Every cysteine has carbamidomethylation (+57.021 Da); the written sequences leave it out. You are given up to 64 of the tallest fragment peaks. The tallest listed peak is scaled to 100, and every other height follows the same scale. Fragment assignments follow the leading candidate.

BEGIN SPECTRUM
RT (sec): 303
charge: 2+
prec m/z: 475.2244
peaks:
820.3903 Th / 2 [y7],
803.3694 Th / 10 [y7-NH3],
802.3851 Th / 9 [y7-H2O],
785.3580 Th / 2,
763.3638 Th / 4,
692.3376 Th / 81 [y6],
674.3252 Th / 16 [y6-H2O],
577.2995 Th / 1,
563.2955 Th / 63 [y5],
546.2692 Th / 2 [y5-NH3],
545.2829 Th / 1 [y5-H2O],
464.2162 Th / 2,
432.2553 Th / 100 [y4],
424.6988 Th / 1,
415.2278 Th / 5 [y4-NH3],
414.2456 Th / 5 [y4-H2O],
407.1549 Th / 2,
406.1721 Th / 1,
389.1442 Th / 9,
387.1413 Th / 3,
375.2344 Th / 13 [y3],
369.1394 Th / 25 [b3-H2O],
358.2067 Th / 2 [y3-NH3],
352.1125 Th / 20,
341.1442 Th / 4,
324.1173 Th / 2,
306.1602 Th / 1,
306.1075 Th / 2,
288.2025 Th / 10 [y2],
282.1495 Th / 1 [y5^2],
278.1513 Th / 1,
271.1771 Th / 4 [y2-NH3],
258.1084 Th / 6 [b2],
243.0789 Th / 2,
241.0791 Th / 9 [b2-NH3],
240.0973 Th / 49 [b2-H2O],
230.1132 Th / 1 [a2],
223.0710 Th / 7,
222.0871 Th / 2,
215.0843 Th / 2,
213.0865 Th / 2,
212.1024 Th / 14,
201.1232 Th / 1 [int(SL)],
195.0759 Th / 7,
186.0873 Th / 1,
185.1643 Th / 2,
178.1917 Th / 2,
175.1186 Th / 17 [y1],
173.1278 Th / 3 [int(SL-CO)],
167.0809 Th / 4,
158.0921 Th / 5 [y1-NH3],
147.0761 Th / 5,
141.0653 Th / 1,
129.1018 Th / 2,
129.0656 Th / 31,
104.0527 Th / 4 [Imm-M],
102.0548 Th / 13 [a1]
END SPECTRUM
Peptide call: EQEMGSLR
P(correct): 99%
Other contenders: none
Calculated mass: 948.4335 Da; Precursor error: +0.8 ppm; Intensity explained: 77%; Bond coverage: 7 of 7; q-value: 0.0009

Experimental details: Protease: trypsin. The spectra were recorded on Orbitrap Fusion Lumos.